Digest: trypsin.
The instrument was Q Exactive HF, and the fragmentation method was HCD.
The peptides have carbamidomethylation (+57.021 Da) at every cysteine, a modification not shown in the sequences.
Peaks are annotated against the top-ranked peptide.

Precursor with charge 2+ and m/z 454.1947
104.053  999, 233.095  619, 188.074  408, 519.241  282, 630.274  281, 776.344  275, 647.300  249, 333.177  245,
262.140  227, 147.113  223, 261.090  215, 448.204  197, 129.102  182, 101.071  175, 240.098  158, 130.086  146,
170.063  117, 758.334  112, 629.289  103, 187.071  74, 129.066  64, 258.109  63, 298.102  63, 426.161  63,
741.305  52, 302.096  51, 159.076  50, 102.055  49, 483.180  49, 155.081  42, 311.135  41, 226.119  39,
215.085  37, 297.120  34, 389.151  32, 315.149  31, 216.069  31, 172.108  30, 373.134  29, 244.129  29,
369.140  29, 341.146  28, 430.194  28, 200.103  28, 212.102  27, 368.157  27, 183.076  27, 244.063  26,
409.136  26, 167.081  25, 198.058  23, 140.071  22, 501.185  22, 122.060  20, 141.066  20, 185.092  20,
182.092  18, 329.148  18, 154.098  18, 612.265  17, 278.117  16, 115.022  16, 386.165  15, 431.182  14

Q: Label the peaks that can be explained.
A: 147.113 is y1; 262.140 is y2; 333.177 is y3; 448.204 is y4; 519.241 is y5; 647.300 is y6; 776.344 is y7; 261.090 is b2; 389.151 is b3; 129.102 is y1-H2O; 130.086 is y1-NH3; 244.129 is y2-H2O; 430.194 is y4-H2O; 431.182 is y4-NH3; 629.289 is y6-H2O; 630.274 is y6-NH3; 315.149 is y6-H2O 2+; 758.334 is y7-H2O; 233.095 is a2; 159.076 is internal AD-CO; 172.108 is internal QA-CO; 187.071 is internal AD; 200.103 is internal QA; 240.098 is internal EQ-H2O; 258.109 is internal EQ; 302.096 is internal DAD; 311.135 is internal EQA-H2O; 329.148 is internal EQA; 373.134 is internal ADAD; 386.165 is internal QADA; 101.071 is imm Q; 102.055 is imm E; 104.053 is imm M

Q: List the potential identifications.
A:
- MEQADADK (prob. 99%)

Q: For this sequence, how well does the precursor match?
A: The m/z calculates to 454.1949, so the error is -0.5 ppm.

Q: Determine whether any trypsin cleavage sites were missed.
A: No.

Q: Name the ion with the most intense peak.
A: m/z 104.053 represents imm M, namely the immonium ion of methionine.